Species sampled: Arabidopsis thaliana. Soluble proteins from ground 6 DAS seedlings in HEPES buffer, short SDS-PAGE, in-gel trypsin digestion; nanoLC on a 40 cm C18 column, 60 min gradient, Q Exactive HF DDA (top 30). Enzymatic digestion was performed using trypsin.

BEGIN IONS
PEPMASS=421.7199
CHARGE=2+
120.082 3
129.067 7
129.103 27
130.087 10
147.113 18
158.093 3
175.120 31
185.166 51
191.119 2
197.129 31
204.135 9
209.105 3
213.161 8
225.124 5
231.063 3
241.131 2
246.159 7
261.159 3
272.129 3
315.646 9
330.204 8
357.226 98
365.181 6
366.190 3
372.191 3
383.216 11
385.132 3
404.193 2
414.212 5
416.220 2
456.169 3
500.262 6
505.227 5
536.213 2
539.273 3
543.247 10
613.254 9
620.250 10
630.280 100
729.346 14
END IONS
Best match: LVSC(cam)HAR, probability 99%
Modified residues: carbamidomethylation on C4
Formula: C34H59N13O10S
Calculated mass: 841.4229 Da
Error: +2.8 ppm
Intensity explained: 51%
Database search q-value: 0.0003
Neutral mass: 841.425 Da
Order not shown by the fragments: none
Explained peaks:
* 630.280 = y5
* 185.166 = a2
* 175.120 = y1
* 729.346 = y6
* 383.216 = y3
* 543.247 = y4
* 613.254 = y5-NH3
* 315.646 = y5 2+
* 213.161 = b2
* 246.159 = y2
* 365.181 = y6 2+
* 385.132 = int SC(cam)H
* 366.190 = y3-NH3
* 158.093 = y1-NH3
* 456.169 = int SC(cam)HA
* 209.105 = int HA
* 272.129 = y4 2+